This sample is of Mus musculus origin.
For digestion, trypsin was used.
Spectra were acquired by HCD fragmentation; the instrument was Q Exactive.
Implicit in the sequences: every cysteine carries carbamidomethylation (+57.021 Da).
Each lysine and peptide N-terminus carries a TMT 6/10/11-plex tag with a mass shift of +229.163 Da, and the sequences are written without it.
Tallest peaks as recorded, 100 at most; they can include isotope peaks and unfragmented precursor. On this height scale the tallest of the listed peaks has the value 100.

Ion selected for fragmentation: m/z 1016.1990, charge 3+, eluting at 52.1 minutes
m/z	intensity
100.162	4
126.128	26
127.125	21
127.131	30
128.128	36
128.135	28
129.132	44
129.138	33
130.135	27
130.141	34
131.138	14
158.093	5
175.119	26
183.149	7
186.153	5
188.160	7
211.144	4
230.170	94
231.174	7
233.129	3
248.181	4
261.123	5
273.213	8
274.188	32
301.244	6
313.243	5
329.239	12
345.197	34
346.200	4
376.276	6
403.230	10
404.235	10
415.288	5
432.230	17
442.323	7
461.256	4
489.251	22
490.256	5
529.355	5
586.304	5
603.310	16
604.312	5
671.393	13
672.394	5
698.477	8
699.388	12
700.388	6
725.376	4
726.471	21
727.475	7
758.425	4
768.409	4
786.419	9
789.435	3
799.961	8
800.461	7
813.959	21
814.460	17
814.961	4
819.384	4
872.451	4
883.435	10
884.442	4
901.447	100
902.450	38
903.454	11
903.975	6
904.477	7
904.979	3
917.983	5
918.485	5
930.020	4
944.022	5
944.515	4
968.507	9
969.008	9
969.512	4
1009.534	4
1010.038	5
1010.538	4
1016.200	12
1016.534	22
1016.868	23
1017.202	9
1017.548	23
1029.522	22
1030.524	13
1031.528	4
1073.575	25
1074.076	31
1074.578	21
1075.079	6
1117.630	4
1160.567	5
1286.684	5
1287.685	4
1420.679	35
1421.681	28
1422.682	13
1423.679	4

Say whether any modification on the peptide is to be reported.
No, there is none to report.

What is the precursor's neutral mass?
Take the m/z, subtract 1.00728, multiply what remains by 3, and you get 3045.575 Da.

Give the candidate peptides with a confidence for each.
  DSGPLSDPITGKPYMPLSEAEEVR, confident, 99%

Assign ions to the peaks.
y1 = 175.119 | y2 = 274.188 | y3 = 403.230 | y5 = 603.310 | y7 = 819.384 | y9 = 1029.522 | y10 = 1160.567 | y12 = 1420.679 | y14^2 = 917.983 | y15^2 = 968.507 | y17^2 = 1073.575 | b1 = 345.197 | b2 = 432.230 | b3 = 489.251 | b4 = 586.304 | b5 = 699.388 | b6 = 786.419 | b7 = 901.447 | b12^2 = 813.959 | b14^2 = 944.022 | b15^2 = 1009.534 | y1-NH3 = 158.093 | b6-H2O = 768.409 | b7-H2O = 883.435 | a3 = 461.256 | a5 = 671.393 | a6 = 758.425 | parent^3 = 1016.200 | internal PL-CO = 183.149 | internal PL = 211.144 | internal PY-CO = 233.129 | internal PY = 261.123 | internal GK = 415.288 | internal PITGK = 726.471 | tag ion = 230.170 | tag reporter = 126.128 | tag reporter = 127.125 | tag reporter = 127.131 | tag reporter = 128.128 | tag reporter = 128.135 | tag reporter = 129.132 | tag reporter = 129.138 | tag reporter = 130.135 | tag reporter = 130.141 | tag reporter = 131.138 | tag ion iso1 = 231.174 | b1 iso1 = 346.200 | b3 iso1 = 490.256 | y5 iso1 = 604.312 | a5 iso1 = 672.394 | b5 iso1 = 700.388 | internal PITGK iso1 = 727.475 | b12^2 iso1 = 814.460 | b12^2 iso2 = 814.961 | b7-H2O iso1 = 884.442 | b7 iso1 = 902.450 | b7 iso2 = 903.454 | y14^2 iso1 = 918.485 | b14^2 iso1 = 944.515 | y15^2 iso1 = 969.008 | y15^2 iso2 = 969.512 | b15^2 iso1 = 1010.038 | b15^2 iso2 = 1010.538 | parent^3 iso1 = 1016.534 | parent^3 iso2 = 1016.868 | parent^3 iso3 = 1017.202 | y9 iso1 = 1030.524 | y9 iso2 = 1031.528 | y17^2 iso1 = 1074.076 | y17^2 iso2 = 1074.578 | y17^2 iso3 = 1075.079 | y12 iso1 = 1421.681 | y12 iso2 = 1422.682 | y12 iso3 = 1423.679

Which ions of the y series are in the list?
y1, y2, y3, y5, y7, y9, y10, y12, y14, y15 and y17.